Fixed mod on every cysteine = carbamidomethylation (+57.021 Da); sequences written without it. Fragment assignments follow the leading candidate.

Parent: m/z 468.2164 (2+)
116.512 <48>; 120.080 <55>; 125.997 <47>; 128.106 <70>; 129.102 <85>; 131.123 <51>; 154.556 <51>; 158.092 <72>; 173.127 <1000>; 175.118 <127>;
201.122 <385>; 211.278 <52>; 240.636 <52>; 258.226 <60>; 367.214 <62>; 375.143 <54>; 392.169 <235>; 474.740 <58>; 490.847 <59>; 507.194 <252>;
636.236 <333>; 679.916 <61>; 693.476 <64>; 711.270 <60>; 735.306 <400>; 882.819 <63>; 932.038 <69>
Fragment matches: 175.118 y1 | 392.169 y3 | 507.194 y4 | 636.236 y5 | 735.306 y6 | 201.122 b2 | 158.092 y1-NH3 | 375.143 y3-NH3 | 173.127 a2
Putative peptide: SIVEN(+0.98)GCR, 99%
PTMs: deamidation on N5 | Molecular formula: C36H62N12O15S | Precursor error: +0.4 ppm | Explained intensity: 73% | Bond coverage: 5 of 7 | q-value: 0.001 | Neutral mass: 934.418 Da

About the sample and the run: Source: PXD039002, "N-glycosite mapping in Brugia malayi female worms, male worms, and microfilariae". The material is from Brugia malayi. Worm lysis in SDS/DTT, FASP trypsin digestion, optional Fbs1-GYR N-glycopeptide enrichment, PNGase F deglycosylation in 18O water; nanoLC C18 (Aurora 25 cm) 180 min gradient, Q Exactive, top-10 stepped-energy HCD, technical triplicates. Enzyme: trypsin. Precursors were fragmented using HCD; instrument: Q Exactive.